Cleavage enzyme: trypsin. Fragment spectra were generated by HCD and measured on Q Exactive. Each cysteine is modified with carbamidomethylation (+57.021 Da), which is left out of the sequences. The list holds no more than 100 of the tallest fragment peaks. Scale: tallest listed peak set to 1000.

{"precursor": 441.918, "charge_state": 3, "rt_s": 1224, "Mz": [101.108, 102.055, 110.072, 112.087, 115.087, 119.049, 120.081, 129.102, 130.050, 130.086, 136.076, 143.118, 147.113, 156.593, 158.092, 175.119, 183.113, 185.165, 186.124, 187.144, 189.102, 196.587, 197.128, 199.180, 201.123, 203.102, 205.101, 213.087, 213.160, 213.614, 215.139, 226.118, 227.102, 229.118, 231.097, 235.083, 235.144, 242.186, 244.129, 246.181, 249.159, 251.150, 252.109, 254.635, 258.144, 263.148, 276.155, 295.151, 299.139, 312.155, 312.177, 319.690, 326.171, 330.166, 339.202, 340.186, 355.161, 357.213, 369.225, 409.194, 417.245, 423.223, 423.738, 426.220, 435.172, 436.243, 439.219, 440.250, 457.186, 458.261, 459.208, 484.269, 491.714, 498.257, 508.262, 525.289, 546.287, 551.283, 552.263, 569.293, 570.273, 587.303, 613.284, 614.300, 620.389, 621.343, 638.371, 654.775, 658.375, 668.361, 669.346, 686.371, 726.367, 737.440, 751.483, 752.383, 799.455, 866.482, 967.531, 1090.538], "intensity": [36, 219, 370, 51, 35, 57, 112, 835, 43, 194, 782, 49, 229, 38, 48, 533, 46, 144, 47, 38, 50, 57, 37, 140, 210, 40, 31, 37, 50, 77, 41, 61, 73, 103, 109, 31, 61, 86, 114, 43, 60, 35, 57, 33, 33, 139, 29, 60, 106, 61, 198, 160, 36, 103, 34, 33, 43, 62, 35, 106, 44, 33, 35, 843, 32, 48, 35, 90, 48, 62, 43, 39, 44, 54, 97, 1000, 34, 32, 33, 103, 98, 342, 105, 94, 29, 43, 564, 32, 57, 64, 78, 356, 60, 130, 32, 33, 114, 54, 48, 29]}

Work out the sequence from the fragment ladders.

The precursor appears at m/z 441.918 with charge 3+; its neutral mass is 1322.732 Da.

Starting from water plus a proton (19.018), the y series reads from the C-terminus:
y1 175.119: +156.101 = R
y2 312.177: +137.058 = H
y3 426.220: +114.043 = N
y4 525.289: +99.069 = V
y5 638.371: +113.082 = L/I
y6 737.440: +99.069 = V
y7 866.482: +129.042 = E
y8 967.531: +101.049 = T
MH+ exceeds the last y ion by 356.21, corresponding to an open gap

b series | from N-terminus | start H+ (1.007):
b2 244.129: +243.122 = a gap that may be D + K, or R + S (this step gives no order)
b3 357.213: +113.084 = L/I
b4 458.261: +101.048 = T
b5 587.303: +129.042 = E
b6 686.371: +99.068 = V
b7 799.455: +113.084 = L/I

Combined: (243.122 Da)LTEVLVNHR. These steps give only the mass of each gap. Leu and Ile weigh the same, so both are written L.

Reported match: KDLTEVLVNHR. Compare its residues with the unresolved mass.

243.122 Da is KD, whose residues add up to 243.122.
Its calculated mass is 1322.731 Da, and the precursor gives 1322.732.

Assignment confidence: 99%
What each peak is:
m/z 101.108: a1
m/z 102.055: immonium E
m/z 110.072: immonium H
m/z 112.087: immonium R-NH3
m/z 156.593: y2++
m/z 158.092: y1-NH3
m/z 175.119: y1
m/z 185.165: internal VL-CO
m/z 187.144: internal LT-CO
m/z 197.128: internal LT-H2O
m/z 201.123: internal DL-CO
m/z 203.102: internal TE-CO
m/z 205.101: y3-NH3++
m/z 213.087: internal TE-H2O
m/z 213.160: internal VL
m/z 213.614: y3++
m/z 215.139: internal LT
m/z 226.118: b2-H2O
m/z 227.102: b2-NH3
m/z 229.118: internal DL
m/z 231.097: internal TE
m/z 244.129: b2
m/z 252.109: internal NH
m/z 254.635: y4-NH3++
m/z 263.148: y4++
m/z 295.151: y2-NH3
m/z 312.155: internal DLT-H2O
m/z 312.177: y2
m/z 319.690: y5++
m/z 330.166: internal DLT
m/z 339.202: b3-H2O
m/z 340.186: b3-NH3
m/z 357.213: b3
m/z 369.225: y6++
m/z 409.194: y3-NH3
m/z 426.220: y3
m/z 436.243: prec-NH3+++
m/z 440.250: b4-H2O
m/z 458.261: b4
m/z 459.208: internal DLTE
m/z 484.269: y8++
m/z 508.262: y4-NH3
m/z 525.289: y4
m/z 569.293: b5-H2O
m/z 570.273: b5-NH3
m/z 587.303: b5
m/z 621.343: y5-NH3
m/z 638.371: y5
m/z 658.375: a6
m/z 668.361: b6-H2O
m/z 669.346: b6-NH3
m/z 686.371: b6
m/z 737.440: y6
m/z 799.455: b7
m/z 866.482: y7
m/z 967.531: y8